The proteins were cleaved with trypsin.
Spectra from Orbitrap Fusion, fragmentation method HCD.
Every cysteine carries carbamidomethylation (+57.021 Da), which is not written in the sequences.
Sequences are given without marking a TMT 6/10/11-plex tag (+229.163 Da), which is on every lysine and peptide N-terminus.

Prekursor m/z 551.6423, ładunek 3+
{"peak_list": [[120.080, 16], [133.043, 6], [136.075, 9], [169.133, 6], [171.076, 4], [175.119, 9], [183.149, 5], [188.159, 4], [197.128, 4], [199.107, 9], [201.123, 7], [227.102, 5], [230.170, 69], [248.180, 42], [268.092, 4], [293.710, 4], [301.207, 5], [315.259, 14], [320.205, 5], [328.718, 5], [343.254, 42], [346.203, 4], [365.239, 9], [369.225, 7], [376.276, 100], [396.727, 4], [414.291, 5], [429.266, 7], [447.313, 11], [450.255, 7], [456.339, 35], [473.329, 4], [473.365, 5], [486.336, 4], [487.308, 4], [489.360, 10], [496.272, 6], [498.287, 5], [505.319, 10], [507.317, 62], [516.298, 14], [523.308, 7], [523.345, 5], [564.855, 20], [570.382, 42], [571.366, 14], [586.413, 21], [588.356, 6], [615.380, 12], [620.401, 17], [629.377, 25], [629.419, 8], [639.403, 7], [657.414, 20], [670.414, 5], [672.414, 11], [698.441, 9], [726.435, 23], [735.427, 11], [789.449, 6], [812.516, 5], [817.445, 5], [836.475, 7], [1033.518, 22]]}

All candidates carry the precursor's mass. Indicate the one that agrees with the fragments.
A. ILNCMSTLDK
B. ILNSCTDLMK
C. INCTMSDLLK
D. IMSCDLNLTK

Choice B, ILNSCTDLMK. In terms of matched b and y ions, the counts are 4 for A, 11 for B, 3 for C and 2 for D.

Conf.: high, 99%
Fragment ions: 133.043: C(cam) immonium | 230.170: tag ion | 315.259: a1 | 343.254: b1 | 376.276: y1 | 456.339: b2 | 507.317: y2 | 570.382: b3 | 620.401: y3 | 629.419: a4 | 639.403: b4-18 | 657.414: b4 | 735.427: y4 | 789.449: a5 | 817.445: b5 | 836.475: y5 | 1033.518: b7